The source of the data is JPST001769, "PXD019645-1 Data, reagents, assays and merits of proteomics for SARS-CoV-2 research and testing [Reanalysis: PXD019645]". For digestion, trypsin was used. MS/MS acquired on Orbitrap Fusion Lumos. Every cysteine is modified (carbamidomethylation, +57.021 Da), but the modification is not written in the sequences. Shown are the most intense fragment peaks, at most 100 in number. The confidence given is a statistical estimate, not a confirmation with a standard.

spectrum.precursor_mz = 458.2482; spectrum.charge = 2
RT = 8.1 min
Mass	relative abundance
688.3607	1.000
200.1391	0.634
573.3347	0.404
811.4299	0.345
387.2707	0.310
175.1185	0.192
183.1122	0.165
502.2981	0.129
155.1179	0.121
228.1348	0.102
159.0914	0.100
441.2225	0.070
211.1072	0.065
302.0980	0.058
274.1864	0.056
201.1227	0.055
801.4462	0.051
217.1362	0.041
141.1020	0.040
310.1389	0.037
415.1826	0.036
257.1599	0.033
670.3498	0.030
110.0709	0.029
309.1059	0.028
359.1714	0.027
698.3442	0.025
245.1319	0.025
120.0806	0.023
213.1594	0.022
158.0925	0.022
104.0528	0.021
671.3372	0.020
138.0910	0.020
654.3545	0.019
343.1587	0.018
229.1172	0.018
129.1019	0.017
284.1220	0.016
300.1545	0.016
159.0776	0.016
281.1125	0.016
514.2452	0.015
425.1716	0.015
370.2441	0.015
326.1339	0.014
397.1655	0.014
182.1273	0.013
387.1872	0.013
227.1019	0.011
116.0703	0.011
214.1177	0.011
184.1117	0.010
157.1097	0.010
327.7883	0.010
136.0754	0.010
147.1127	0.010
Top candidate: NLDADLVR
Confidence: 99%
Mods: none | Theoretical neutral mass: 914.4821 Da | Precursor mass error: -0.3 ppm | Matched intensity: 71% | Observed mass: 914.482 Da | Stretches of unproven order: none
Annotated peaks: 157.1097 (y1-H2O), 158.0925 (y1-NH3), 175.1185 (y1), 200.1391 (a2), 201.1227 (int LD-CO), 211.1072 (b2-NH3), 213.1594 (int LV), 228.1348 (b2), 229.1172 (int LD), 257.1599 (y2-NH3), 274.1864 (y2), 300.1545 (int LDA), 302.0980 (int DAD), 326.1339 (b3-NH3), 343.1587 (b3), 370.2441 (y3-NH3), 387.2707 (y3), 415.1826 (int LDAD), 502.2981 (y4), 573.3347 (y5), 670.3498 (y6-H2O), 671.3372 (y6-NH3), 688.3607 (y6), 801.4462 (y7)